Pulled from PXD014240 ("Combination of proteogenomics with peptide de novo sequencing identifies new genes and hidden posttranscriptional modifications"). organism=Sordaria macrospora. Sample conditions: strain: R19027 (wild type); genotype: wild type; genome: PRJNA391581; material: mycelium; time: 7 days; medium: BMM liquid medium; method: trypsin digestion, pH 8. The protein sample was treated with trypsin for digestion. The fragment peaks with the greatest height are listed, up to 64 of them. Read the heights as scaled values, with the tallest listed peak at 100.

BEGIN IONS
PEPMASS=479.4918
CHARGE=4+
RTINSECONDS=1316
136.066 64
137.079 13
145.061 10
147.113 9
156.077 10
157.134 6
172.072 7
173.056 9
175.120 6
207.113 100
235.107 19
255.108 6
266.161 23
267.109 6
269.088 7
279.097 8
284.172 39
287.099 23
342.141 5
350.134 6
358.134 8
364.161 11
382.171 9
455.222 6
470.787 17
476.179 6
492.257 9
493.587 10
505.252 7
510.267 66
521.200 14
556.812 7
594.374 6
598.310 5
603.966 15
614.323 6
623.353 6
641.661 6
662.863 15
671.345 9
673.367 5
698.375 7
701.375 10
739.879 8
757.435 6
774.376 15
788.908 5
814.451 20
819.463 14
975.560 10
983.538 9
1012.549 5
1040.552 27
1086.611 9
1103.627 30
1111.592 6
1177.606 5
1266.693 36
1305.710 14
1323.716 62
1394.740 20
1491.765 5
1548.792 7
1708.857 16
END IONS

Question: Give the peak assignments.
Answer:
y1 +K	147.113
y2 +H	284.172
y3++ +E	207.113
y4 +P	510.267
y5 +L	623.353
y7 +PV	819.463
y8 +R	975.560
y9 +Q	1103.627
y10 +Y	1266.693
y11 +G	1323.716
y12 +A	1394.740
b2 +AY	235.107
b3 +D	350.134
b5 +GN	521.200
y2-H2O	266.161
y4-H2O	492.257
y9-NH3	1086.611
y11-H2O	1305.710
y13-NH3	1491.765
y14-NH3	1548.792
internal DG-CO	145.061
internal GN	172.072
internal DG	173.056
internal EH	267.109
internal YD	279.097
internal DGN	287.099
internal DGNA	358.134
internal PEH	364.161
internal GYQR	505.252
internal PVLPEH	673.367

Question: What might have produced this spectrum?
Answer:
- AYDGNAGYQRPVLPEHK 0.99

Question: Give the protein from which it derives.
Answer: HypA protein (SMACR_02639, A0A8S9A2Q6), residues 144 to 160.

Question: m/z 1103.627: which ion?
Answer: What appears at m/z 1103.627 is y9, namely the last 9 residues (QRPVLPEHK), charge 1+.

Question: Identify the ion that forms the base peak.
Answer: The peak at m/z 207.113 comes from y3++, that is, the last 3 residues (EHK), charge 2+.